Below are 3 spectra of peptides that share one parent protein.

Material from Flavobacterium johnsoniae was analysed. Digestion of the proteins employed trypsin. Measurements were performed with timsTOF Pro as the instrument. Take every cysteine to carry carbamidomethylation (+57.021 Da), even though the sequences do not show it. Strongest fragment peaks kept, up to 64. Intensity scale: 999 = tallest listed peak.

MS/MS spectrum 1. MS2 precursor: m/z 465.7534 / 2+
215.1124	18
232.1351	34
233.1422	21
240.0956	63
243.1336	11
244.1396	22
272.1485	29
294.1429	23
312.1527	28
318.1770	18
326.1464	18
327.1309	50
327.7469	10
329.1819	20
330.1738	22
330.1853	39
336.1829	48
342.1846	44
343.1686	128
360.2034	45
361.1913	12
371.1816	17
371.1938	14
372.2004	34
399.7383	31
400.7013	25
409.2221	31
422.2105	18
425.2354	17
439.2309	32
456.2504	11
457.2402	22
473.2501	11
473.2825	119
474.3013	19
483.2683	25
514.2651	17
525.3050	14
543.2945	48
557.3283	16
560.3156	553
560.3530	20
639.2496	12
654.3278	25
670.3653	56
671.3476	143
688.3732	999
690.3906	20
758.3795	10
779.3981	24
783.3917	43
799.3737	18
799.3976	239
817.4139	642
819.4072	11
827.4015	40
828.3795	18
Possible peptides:
  IEQSLQGR	99%
Fragment assignments: 688.3732 [y6] | 817.4139 [y7] | 560.3156 [y5] | 799.3976 [y7-H2O] | 671.3476 [y6-NH3] | 343.1686 [y3-NH3] | 473.2825 [y4] | 670.3653 [y6-H2O] | 543.2945 [y5-NH3] | 360.2034 [y3] | 272.1485 [y5-NH3++] | 400.7013 [y7-NH3++] | 457.2402 [prec-NH3++] | 329.1819 [int QSL] | 215.1124 [y2-NH3] | 371.1938 [b3] | 243.1336 [b2]

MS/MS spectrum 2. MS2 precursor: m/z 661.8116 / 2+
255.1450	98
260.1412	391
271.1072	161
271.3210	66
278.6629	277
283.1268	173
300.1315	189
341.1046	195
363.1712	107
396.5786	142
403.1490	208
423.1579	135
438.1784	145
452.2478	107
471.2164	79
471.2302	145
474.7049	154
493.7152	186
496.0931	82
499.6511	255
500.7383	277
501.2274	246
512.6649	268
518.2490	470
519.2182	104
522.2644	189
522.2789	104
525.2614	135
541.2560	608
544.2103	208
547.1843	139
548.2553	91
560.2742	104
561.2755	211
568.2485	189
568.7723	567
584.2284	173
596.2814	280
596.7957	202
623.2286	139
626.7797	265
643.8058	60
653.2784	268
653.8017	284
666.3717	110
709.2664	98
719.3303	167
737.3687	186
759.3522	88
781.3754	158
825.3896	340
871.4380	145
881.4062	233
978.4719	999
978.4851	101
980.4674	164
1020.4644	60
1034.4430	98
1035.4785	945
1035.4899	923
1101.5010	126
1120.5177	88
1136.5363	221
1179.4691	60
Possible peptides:
  WTGPGSTNSYPR	99%
Fragment assignments: 978.4719 [y9] | 1035.4899 [y10] | 568.7723 [y11++] | 518.2490 [y10++] | 260.1412 [a2] | 881.4062 [y8] | 1136.5363 [y11] | 522.2644 [y4] | 568.2485 [b6-H2O] | 737.3687 [y6] | 255.1450 [y2-NH3]

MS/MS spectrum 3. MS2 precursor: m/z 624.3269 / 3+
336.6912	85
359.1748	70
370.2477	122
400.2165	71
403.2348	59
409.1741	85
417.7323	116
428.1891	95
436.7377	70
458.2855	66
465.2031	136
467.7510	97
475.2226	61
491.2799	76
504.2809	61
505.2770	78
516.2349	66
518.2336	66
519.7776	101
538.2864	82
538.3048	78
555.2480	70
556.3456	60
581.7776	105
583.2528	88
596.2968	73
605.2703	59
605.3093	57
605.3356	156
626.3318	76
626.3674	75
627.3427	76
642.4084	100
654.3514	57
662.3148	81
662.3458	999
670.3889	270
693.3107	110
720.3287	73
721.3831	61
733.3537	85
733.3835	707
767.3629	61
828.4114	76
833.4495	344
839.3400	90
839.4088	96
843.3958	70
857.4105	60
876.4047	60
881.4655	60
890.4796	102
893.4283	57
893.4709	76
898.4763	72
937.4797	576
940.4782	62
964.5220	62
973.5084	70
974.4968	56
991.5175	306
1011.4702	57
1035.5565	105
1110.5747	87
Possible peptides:
  AGKISVNYTGFAGTSQAAK	99%
Fragment assignments: 662.3458 [y7] | 733.3835 [y8] | 937.4797 [y10] | 833.4495 [b8] | 991.5175 [b10] | 670.3889 [b7] | 605.3356 [y6] | 370.2477 [b4] | 467.7510 [b9++] | 400.2165 [y4-NH3] | 973.5084 [b10-H2O] | 504.2809 [y5] | 556.3456 [b6] | 605.3093 [b12++] | 974.4968 [b10-NH3]

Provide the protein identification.
TonB-linked outer membrane protein, SusC/RagA family (SAMN05444388_101374, A0A1M5GE35).

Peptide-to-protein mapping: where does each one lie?
IEQSLQGR (138-145), AGKISVNYTGFAGTSQAAK (232-250), WTGPGSTNSYPR (935-946).

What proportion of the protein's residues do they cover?
Of the 1049 residues in the protein, the peptides cover 39, or 4%.